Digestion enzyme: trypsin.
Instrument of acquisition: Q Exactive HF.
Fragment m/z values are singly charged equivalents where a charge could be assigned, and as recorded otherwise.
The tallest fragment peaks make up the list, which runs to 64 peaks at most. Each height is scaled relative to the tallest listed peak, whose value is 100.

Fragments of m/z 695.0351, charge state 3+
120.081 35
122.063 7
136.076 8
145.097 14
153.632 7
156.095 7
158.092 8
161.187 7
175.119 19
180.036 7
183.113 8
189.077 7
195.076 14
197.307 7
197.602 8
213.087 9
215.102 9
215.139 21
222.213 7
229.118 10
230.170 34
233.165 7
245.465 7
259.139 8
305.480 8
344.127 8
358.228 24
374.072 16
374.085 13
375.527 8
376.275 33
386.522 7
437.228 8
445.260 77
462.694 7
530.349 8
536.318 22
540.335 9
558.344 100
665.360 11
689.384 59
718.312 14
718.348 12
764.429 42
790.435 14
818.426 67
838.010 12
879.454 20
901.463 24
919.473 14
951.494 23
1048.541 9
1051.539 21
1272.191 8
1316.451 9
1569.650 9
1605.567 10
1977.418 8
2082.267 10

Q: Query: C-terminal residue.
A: Arginine (R).

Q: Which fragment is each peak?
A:
m/z 558.344: b3
m/z 445.260: b2
m/z 818.426: b5
m/z 689.384: b4
m/z 764.429: y6
m/z 120.081: immonium F
m/z 230.170: whole tag
m/z 901.463: b6-H2O
m/z 358.228: b1
m/z 536.318: y4
m/z 1051.539: y9
m/z 215.139: int TL
m/z 879.454: y7
m/z 175.119: y1
m/z 790.435: a5
m/z 919.473: b6
m/z 665.360: y5
m/z 229.118: int VE
m/z 215.102: int DV
m/z 540.335: b3-H2O
m/z 530.349: a3
m/z 259.139: y2-NH3
m/z 158.092: y1-NH3

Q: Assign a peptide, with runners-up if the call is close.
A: (tmt)-QSLMETLTADVEFLTR, 0.99

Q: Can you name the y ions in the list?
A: y1, y4, y5, y6, y7 and y9.